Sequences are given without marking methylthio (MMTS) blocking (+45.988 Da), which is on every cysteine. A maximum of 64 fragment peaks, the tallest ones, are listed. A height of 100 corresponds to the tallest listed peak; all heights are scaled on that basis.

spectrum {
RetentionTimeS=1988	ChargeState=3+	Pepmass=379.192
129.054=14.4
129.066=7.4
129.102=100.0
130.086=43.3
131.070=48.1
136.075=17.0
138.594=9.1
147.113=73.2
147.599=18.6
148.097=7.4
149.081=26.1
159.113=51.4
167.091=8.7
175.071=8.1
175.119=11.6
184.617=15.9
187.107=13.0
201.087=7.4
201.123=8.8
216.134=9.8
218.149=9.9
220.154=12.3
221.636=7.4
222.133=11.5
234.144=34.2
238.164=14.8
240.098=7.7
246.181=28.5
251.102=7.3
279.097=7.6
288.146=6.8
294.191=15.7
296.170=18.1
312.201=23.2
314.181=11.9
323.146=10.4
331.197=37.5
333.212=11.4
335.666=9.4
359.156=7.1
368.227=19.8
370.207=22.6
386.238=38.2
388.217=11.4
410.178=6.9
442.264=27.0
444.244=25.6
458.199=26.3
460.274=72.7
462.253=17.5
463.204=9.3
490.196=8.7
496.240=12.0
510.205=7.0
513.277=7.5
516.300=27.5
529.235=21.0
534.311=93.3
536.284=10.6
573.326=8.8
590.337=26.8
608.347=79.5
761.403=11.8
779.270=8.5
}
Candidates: {"MDKDLAEVSK": "99%"}
Modifications: none | Formula: C47H82N12O18S | Monoisotopic mass: 1134.5591 Da | Explained intensity: 24% | Cleavages seen: 6 of 9 | Order not fixed by the main ion series: M1-K3, L5-A6
Peaks accounted for:
y1-H2O 129.102
y1-NH3 130.086
y1 147.113
y2-H2O 216.134
y2 234.144
y3 333.212
y4-H2O 444.244
y4 462.253
b4 490.196
y7 761.403

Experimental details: Organism(s): Marchantia polymorpha. Protein cleavage by trypsin. Note that the data were acquired on Orbitrap Exploris 480 with HCD fragmentation.